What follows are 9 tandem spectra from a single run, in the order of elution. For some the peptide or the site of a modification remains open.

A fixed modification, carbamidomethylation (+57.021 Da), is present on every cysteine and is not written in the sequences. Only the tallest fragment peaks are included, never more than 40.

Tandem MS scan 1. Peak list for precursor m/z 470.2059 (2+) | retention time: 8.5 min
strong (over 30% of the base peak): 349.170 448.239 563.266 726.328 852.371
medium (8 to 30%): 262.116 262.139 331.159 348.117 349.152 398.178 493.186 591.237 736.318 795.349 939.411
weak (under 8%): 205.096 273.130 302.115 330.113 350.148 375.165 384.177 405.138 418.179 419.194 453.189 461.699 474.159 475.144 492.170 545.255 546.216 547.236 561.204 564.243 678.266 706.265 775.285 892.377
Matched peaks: y_2 (262.139); y_3 (349.170); y_4 (448.239); y_5 (563.266); y_6 (726.328); y_7 (795.349); y_7++ (398.178); y_8 (852.371); b_5 (492.170); b_6 (591.237); b_7 (678.266); y_3-H2O (331.159); y_5-H2O (545.255); y_5-H2O++ (273.130); y_8-NH3++ (418.179); b_5-H2O (474.159); b_8-H2O (775.285); int. S[Dehydrated]YD (348.117); int. GS[Dehydrated]YD (405.138)
Candidate: SGS[Dehydrated]YDVSDK
Match probability: 0.90
Also possible: -
Cleavages seen: 7 of 8
Organism: Flavobacterium johnsoniae
Neutral mass: 938.397 Da
Residues whose order the peaks leave open: D8-K9

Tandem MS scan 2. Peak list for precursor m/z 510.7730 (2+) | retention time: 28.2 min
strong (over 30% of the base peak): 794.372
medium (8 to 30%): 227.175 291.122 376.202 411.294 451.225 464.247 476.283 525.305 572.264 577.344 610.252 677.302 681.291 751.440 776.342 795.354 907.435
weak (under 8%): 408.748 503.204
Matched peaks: y_5 (610.252); y_6 (681.291); y_7 (794.372); b_2 (227.175); b_4 (411.294)
Candidate: ILIACN[Deamidated]STK
Match probability: 0.70
Also possible: anything else 0.30
Neutral mass: 1019.531 Da

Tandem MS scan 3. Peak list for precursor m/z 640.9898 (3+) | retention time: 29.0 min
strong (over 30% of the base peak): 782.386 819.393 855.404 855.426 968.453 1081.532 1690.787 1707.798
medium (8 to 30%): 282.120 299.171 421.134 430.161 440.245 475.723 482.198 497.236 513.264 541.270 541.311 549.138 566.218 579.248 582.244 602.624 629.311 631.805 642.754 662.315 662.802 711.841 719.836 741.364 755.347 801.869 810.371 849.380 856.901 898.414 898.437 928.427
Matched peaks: y_4 (440.245); y_7 (782.386); y_9 (968.453); y_10 (1081.532); y_10++ (541.270); y_12++ (662.315); y_13++ (719.836); y_14++ (755.347); y_16++ (819.393); y_9-H2O++ (475.723); y_16-H2O++ (810.371); y_17-H2O (1690.787)
Candidate: VIAGAAN[Deamidated]NQLADENVHGAR
Match probability: 0.55
Also possible: VIAGAANN[Deamidated]QLADENVHGAR 0.20; VIAGAANNQ[Deamidated]LADENVHGAR 0.15
Neutral mass: 1919.948 Da

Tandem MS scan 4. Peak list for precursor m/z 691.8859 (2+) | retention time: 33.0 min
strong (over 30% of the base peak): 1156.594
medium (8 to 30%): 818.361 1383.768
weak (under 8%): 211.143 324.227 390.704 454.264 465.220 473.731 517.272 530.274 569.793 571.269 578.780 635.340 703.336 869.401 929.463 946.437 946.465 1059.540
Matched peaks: y_4 (517.272); y_6 (703.336); y_7 (818.361); y_8 (946.465); y_8++ (473.731); y_9 (1059.540); y_9++ (530.274); y_10 (1156.594); y_11++ (635.340); b_3 (324.227); y_8-NH3++ (465.220); y_10-H2O++ (569.793); int. IP (211.143); int. PIKD (454.264)
Candidate: IIPIKDGENIDR
Match probability: 0.99
Also possible: -
Cleavages seen: 7 of 11
Organism: Flavobacterium johnsoniae
Neutral mass: 1381.757 Da
Cleavage: one end was not made by the enzyme
Residues whose order the peaks leave open: G7-E8, N9-R12

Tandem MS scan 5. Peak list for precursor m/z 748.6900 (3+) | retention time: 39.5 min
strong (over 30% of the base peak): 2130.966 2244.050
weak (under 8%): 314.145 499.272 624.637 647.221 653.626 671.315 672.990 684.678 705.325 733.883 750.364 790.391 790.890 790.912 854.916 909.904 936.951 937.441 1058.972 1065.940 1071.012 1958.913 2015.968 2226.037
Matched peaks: y_13++ (790.391); y_14++ (854.916); y_16 (1958.913); y_17 (2015.968); y_18 (2130.966); y_8-H2O++ (499.272); prec (2244.050); y_13++ isotope (790.890)
Candidate: IN[Deamidated]GSYENSESFRDVVKNER
Match probability: 0.65
Also possible: anything else 0.35
Neutral mass: 2243.048 Da

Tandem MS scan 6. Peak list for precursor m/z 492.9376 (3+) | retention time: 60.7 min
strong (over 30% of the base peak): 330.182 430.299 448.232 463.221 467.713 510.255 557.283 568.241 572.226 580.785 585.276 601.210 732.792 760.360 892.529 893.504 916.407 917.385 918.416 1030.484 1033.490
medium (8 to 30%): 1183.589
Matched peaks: no assignments
Candidate: no reliable match
Neutral mass: 1475.791 Da

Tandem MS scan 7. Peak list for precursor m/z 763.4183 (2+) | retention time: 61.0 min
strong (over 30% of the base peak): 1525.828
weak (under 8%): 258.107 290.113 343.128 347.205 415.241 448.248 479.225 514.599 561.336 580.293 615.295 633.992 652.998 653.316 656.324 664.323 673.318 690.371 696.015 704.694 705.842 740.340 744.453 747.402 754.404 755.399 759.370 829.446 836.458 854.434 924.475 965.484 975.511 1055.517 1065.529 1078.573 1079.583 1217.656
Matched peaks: y_7 (836.458); y_8 (965.484); y_9 (1078.573); b_3 (347.205); b_4 (448.248); b_5 (561.336); b_6 (690.371); b_7 (747.402); b_9 (975.511); b_8-NH3 (829.446); prec-H2O++ (754.404); y_9 isotope (1079.583)
Candidate: KAFTLEGVEQIYK
Match probability: 0.90
Also possible: -
Cleavages seen: 6 of 12
Neutral mass: 1524.822 Da
Cleavage: one end was not made by the enzyme
Residues whose order the peaks leave open: K1-F3, V8-E9, Q10-K13

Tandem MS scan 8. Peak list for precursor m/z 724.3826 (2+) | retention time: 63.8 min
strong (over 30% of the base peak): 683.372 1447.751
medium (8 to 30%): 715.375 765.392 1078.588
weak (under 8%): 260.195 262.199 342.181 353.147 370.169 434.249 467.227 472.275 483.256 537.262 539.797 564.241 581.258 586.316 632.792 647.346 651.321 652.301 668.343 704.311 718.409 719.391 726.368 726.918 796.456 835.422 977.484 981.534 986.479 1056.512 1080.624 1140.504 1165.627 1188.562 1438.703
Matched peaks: y_2 (260.195); y_4 (472.275); y_5 (586.316); y_6 (683.372); y_7 (796.456); y_8++ (434.249); y_9 (981.534); y_10 (1078.588); y_10++ (539.797); y_11 (1165.627); y_12++ (647.346); b_4 (370.169); b_5 (467.227); b_6 (581.258); b_7 (652.301); b_8 (765.392); b_12 (1188.562); b_4-NH3 (353.147); b_6-NH3 (564.241); b_11-NH3 (1056.512); prec-H2O++ (715.375); prec (1447.751); int. PNPDL (537.262)
Candidate: PGQSPNAIPNPDLK
Match probability: 0.99
Also possible: -
Cleavages seen: 10 of 13
Organism: Flavobacterium johnsoniae
Neutral mass: 1446.751 Da
Cleavage: one end was not made by the enzyme
Residues whose order the peaks leave open: P1-G2, P11-D12, L13-K14

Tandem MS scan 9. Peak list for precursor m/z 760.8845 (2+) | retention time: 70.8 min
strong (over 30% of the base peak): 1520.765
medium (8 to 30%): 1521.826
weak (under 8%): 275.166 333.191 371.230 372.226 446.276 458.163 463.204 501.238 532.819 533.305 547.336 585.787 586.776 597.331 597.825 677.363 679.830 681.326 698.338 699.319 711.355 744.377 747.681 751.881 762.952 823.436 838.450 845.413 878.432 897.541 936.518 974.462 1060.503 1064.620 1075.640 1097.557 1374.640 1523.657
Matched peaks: y_2 (333.191); y_3 (446.276); y_6 (823.436); y_7 (936.518); y_8 (1064.620); y_8++ (532.819); y_9++ (597.331); b_6 (698.338); b_7 (845.413); b_8 (974.462); b_11 (1374.640); b_10-H2O++ (585.787); prec-H2O++ (751.881); prec (1520.765); int. EKI (371.230)
Candidate: [Glu->pyro-Glu]-ESEEKIFETLWK
Match probability: 0.65
Also possible: anything else 0.35
Neutral mass: 1519.754 Da

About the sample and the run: Species sampled: Flavobacterium johnsoniae. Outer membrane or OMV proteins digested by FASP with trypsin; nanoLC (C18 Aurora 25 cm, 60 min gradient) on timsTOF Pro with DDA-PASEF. Conditions of this sample: medium: CYE medium. Digested with trypsin. Mass spectrometer: timsTOF Pro.